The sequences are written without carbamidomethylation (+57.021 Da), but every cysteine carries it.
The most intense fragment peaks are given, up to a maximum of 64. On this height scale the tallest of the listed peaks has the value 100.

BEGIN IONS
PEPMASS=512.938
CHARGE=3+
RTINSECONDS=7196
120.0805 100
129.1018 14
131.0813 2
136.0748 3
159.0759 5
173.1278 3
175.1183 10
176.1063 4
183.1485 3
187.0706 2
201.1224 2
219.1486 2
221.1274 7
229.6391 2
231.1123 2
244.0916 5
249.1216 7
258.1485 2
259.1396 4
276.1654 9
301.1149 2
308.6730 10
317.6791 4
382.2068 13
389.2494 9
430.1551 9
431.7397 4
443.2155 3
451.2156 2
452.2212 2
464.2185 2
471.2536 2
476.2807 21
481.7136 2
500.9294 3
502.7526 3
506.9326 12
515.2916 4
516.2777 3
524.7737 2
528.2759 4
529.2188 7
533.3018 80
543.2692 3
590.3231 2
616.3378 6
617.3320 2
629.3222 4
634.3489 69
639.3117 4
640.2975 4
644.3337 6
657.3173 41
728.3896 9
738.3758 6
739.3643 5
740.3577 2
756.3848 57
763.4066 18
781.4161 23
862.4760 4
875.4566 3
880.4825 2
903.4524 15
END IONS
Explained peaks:
175.1183 → y1
276.1654 → y2
389.2494 → y3
476.2807 → y4
533.3018 → y5
634.3489 → y6
317.6791 → y6++
781.4161 → y7
880.4825 → y8
471.2536 → b4
528.2759 → b5
657.3173 → b6
756.3848 → b7
903.4524 → b8
502.7526 → b9++
259.1396 → y2-NH3
229.6391 → y4-H2O++
515.2916 → y5-H2O
516.2777 → y5-NH3
258.1485 → y5-H2O++
616.3378 → y6-H2O
308.6730 → y6-H2O++
763.4066 → y7-H2O
382.2068 → y7-H2O++
862.4760 → y8-H2O
431.7397 → y8-H2O++
524.7737 → y10-H2O++
639.3117 → b6-H2O
738.3758 → b7-H2O
739.3643 → b7-NH3
629.3222 → a6
728.3896 → a7
875.4566 → a8
506.9326 → prec-H2O+++
131.0813 → int. TG-CO
159.0759 → int. TG
173.1278 → int. SI-CO
187.0706 → int. EG
201.1224 → int. SI
221.1274 → int. FT-CO
231.1123 → int. FT-H2O
244.0916 → int. NE
249.1216 → int. FT
301.1149 → int. NEG
430.1551 → int. NEGE
120.0805 → immonium F
Match: KVNEGEVFTGSITR [0.99]
Molecular formula: C66H109N19O23
Calculated monoisotopic mass: 1535.7944 Da
Measured neutral mass: 1535.792 Da
Stretches of unproven order: K1-E4

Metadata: Experimental condition: organism: Synechococcus; treatment: cyanophage infection. Proteins were subjected to digestion with trypsin. Precursors were fragmented using HCD; instrument: Q Exactive.